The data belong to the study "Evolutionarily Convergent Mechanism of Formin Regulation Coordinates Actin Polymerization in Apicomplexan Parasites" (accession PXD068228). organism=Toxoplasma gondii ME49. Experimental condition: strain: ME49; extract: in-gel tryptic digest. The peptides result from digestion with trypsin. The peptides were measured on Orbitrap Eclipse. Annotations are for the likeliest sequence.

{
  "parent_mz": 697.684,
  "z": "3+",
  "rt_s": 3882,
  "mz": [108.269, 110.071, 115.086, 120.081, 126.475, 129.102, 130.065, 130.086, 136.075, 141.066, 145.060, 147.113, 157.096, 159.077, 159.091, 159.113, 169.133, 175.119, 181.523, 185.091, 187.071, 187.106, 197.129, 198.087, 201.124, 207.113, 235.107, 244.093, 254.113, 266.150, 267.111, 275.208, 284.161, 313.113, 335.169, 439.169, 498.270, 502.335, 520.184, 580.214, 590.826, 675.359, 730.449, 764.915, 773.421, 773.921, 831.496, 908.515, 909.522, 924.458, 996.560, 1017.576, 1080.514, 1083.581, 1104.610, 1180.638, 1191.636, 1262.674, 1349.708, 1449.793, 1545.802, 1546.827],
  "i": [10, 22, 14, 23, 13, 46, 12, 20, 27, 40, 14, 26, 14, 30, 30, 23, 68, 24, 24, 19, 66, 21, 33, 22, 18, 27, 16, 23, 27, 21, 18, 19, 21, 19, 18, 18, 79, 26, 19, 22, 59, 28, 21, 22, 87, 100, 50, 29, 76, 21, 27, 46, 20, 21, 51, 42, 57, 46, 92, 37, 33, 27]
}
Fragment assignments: y1 +K at 147.113 | y2 +K at 275.208 | y4 +NL at 502.335 | y6 +DL at 730.449 | y7 +T at 831.496 | y8 +W at 1017.576 | y9 +S at 1104.610 | y10 +S at 1191.636 | y11 +A at 1262.674 | y12 +S at 1349.708 | y12^2 at 675.359 | y14^2 +PV at 773.421 | b2 +AD at 187.071 | b3 +G at 244.093 | y1-18 at 129.102 | y1-17 at 130.086 | b4-18 at 313.113 | a2 at 159.077 | internal-PVS-18 at 266.150 | internal-PVS at 284.161 | W immonium at 159.091 | y14^2 13C at 773.921
Suggested sequence: ADGSSGAPVSASSWTDLNLKK
Chance of being right: 99%
Close rivals: -
Modifications: none; Calculated mass: 2090.0280 Da; Bonds covered: 13 of 20; Taxon: Toxoplasma gondii; Measured neutral mass: 2090.030 Da